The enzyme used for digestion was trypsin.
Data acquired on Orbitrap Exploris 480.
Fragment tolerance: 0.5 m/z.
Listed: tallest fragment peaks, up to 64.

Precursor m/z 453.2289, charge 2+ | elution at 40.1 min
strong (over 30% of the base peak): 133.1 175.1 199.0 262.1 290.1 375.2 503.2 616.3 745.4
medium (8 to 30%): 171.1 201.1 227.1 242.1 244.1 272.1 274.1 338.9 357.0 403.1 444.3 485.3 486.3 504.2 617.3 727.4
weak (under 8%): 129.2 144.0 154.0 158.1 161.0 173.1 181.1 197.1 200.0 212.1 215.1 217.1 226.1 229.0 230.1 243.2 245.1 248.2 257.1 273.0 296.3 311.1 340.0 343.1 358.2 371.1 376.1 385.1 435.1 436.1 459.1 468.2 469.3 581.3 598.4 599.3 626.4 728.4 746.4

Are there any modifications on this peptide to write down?
The answer is yes: carbamidomethylation on C1.

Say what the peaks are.
y1 175.1; y2 274.1; y3 375.2; y4 503.2; y5 616.3; y6 745.4; b2 290.1; b3 403.1; y1-NH3 158.1; y2-NH3 257.1; y3-NH3 358.2; y4-H2O 485.3; y4-NH3 486.3; y5-NH3 599.3; y6-H2O 727.4; b2-H2O 272.1; b3-H2O 385.1; a1 133.1; a2 262.1; precursor-H2O++ 444.3; y3 iso1 376.1; y4 iso1 504.2; y5 iso1 617.3; y6 iso1 746.4

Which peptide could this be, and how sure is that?
C(cam)EIQTVR
Probability: 0.99

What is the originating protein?
Bifunctional inhibitor/plant lipid transfer protein/seed storage helical domain-containing protein (LOC101268495, A0A3Q7HTE7), residues 135 to 141.